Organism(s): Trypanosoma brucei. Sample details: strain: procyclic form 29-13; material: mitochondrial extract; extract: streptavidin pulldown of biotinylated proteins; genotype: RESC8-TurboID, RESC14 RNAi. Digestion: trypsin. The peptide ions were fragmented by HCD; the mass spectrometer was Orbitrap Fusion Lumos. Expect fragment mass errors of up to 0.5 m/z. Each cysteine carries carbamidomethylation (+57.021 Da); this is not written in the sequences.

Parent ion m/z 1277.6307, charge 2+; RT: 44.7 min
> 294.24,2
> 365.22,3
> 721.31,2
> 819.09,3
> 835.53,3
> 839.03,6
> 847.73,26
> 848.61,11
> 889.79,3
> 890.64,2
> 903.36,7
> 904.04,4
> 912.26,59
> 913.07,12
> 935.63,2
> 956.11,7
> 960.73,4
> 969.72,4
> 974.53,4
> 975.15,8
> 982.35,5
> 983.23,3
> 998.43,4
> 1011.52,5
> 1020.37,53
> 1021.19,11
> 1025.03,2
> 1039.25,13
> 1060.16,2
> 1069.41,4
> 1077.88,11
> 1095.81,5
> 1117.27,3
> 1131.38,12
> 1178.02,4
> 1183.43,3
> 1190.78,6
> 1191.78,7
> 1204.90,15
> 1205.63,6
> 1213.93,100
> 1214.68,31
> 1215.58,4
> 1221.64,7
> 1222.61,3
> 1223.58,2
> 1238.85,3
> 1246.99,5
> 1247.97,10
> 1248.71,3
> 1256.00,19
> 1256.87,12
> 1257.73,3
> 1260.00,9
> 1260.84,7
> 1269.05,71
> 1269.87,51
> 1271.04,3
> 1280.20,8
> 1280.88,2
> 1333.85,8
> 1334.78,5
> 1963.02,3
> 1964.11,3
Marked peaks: 294.24 -> y2, 365.22 -> y3, 835.53 -> y7, 1333.85 -> y12, 819.09 -> y14++, 847.73 -> y15++, 912.26 -> y16++, 969.72 -> y17++, 1020.37 -> y18++, 1077.88 -> y19++, 1221.64 -> b11, 1039.25 -> b19++, 1131.38 -> b21++, 1204.90 -> b22++, 1269.05 -> parent-H2O++, 1222.61 -> b11 isotope, 1334.78 -> y12 isotope
Proposed sequence: VTAEDTDEGFRPTSGRVEEIAFK
Confidence: 99%
Precursor error: +4.7 ppm | Matched intensity: 41% | Backbone bonds with an ion: 12 of 22 | Protein's organism: Trypanosoma brucei